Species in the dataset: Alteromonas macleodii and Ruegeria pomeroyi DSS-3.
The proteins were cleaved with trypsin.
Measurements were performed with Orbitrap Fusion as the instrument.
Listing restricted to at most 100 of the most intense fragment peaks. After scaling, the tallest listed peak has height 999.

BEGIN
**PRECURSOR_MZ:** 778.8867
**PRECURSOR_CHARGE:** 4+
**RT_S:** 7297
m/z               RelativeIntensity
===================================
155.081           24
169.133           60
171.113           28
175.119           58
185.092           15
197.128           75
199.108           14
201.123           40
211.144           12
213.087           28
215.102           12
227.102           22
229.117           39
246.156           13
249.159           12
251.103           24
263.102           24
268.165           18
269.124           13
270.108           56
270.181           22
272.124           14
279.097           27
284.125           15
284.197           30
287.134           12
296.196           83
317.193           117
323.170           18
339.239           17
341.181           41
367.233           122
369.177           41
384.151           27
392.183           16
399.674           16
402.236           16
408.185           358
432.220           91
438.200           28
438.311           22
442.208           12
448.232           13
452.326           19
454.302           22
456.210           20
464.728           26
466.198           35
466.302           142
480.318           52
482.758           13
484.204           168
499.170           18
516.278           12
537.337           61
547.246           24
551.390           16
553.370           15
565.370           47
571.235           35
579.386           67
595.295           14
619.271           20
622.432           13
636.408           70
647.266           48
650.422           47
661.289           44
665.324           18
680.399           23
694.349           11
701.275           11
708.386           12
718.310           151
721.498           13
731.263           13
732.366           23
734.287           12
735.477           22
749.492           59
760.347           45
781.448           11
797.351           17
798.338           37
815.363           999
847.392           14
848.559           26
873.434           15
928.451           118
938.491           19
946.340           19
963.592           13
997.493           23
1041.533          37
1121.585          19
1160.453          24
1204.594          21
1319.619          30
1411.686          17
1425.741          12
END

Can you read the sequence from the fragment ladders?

Precursor: m/z 778.8867; charge: 4+; neutral mass: 3111.518 Da.

y series | from C-terminus | start H2O + H+ (19.018):
y1 175.119: +156.101 = R
y2 246.156: +71.037 = A
y3 317.193: +71.037 = A
y4 432.220: +115.027 = D
y5 547.246: +115.026 = D
y6 661.289: +114.043 = N
y7 718.310: +57.021 = G
y8 815.363: +97.053 = P
y9 928.451: +113.088 = L/I
y10 1041.533: +113.082 = L/I
y11 1204.594: +163.061 = Y
y12 1319.619: +115.025 = D
Taking the last y ion from MH+ leaves 1792.91 = residues left unassigned

Here is the b series, read from the N-terminus and starting from a proton (1.007):
b2 171.113: +170.106 = a gap (could be A + V, or G + L/I, in either order)
b3 284.197: +113.084 = L/I
b5 480.318: +196.121 = a gap (could be P + V, in either order)
b6 579.386: +99.068 = V
b7 650.422: +71.036 = A
b8 749.492: +99.070 = V
b9 848.559: +99.067 = V
b10 963.592: +115.033 = D
b(n) 1425.741: +462.149 = residues left unassigned

The complement of y 1319.619 lies 368.17 from b 1425.741: residues left unassigned

Partial sequence: {170.106}L{196.121}VAVVD{462.149}{368.17}DYLLPGNDDAAR. Leu and Ile weigh the same, so both are written L.

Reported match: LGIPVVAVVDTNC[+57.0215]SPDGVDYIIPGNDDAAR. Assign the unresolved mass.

170.106: LG, 170.106 by calculation
196.121: PV, 196.121 by calculation
462.149: TNC[+57.0215]S, 462.153 by calculation
368.17: PDGV, 368.170 by calculation
Calculated mass 3111.518 Da; observed 3111.518 Da.

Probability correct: 0.99
Peak annotations: 155.08 = int PG, 169.13 = int PV-28, 171.11 = b2, 175.12 = y1, 185.09 = int SP, 197.13 = int PV, 211.14 = int IP, 213.09 = int PD, 215.10 = int VD, 246.16 = y2, 251.10 = int DY-28, 268.17 = int GIP, 269.12 = int PGN, 270.11 = int PDG, 270.18 = int VVA, 272.12 = int DGV, 279.10 = int DY, 284.20 = b3, 296.20 = int PVV, 317.19 = y3, 367.23 = int GIPV, 369.18 = int PDGV, 384.15 = int PGND, 392.18 = int DYI, 399.67 = y8-17^2+, 408.19 = y8^2+, 432.22 = y4, 452.33 = a5, 456.21 = y9-17^2+, 464.73 = y9^2+, 466.30 = int PVVAV, 480.32 = b5, 484.20 = int PDGVD, 547.25 = y5, 551.39 = a6, 565.37 = int PVVAVV, 579.39 = b6, 622.43 = a7, 647.27 = int PDGVDY, 650.42 = b7, 661.29 = y6, 718.31 = y7, 721.50 = a8, 749.49 = b8, 797.35 = y8-18, 798.34 = y8-17, 815.36 = y8, 848.56 = b9, 928.45 = y9, 963.59 = b10, 1041.53 = y10, 1204.59 = y11, 1319.62 = y12, 1425.74 = b14